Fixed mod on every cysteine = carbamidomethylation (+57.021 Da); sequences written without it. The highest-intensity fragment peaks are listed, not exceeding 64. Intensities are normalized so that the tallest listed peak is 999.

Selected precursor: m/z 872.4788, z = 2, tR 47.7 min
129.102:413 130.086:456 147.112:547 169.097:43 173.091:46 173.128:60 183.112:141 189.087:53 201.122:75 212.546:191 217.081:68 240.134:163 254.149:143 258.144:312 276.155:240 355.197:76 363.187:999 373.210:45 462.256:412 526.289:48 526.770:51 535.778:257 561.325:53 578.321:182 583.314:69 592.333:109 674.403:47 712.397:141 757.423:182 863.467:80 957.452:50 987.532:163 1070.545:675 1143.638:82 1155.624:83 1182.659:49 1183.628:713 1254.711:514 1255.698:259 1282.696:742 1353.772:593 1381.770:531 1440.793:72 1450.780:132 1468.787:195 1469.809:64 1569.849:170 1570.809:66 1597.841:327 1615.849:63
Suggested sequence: no reliable match
Observed mass: 1742.943 Da

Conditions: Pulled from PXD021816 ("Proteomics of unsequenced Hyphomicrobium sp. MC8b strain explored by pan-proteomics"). The sample was sourced from Hyphomicrobium sp. MC8b. Digestion protease: trypsin. MS/MS acquired on Q Exactive HF.